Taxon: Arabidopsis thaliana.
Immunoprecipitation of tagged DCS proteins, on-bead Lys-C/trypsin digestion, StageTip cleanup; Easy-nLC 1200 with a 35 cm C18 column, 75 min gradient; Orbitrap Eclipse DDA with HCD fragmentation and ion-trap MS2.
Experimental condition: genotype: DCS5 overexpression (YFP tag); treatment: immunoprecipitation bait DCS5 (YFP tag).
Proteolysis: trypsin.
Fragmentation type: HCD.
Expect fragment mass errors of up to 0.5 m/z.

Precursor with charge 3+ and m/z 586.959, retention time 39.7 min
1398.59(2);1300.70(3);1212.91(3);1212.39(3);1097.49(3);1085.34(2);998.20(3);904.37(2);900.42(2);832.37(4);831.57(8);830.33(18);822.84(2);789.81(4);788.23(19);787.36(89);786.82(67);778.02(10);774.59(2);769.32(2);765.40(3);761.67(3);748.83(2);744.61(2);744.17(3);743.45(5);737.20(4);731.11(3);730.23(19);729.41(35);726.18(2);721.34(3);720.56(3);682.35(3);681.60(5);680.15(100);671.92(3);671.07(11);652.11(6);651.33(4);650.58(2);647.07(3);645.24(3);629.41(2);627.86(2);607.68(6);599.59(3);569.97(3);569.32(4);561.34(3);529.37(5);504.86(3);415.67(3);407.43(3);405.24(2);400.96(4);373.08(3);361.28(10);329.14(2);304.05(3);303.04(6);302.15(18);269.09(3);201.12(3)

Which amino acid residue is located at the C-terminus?
Arginine (R)

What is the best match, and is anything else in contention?
SVDVGSLRDPQEDSVR - 0.99

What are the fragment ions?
{"302.15": "b3", "361.28": "y3", "651.33": "y11^2", "671.07": "y12-H2O^2", "680.15": "y12^2", "729.41": "y13^2", "743.45": "b14^2", "778.02": "y14-H2O^2", "787.36": "y14^2", "830.33": "y7", "1398.59": "b13"}

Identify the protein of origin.
Cytochrome b-c1 complex subunit Rieske-1, mitochondrial (UCR1-1, Q94JS0), residues 187 to 202; number of other genes with the same peptide: 5.

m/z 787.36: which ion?
The m/z 787.36 peak is y14^2, meaning the last 14 residues (DVGSLRDPQEDSVR), charge 2+.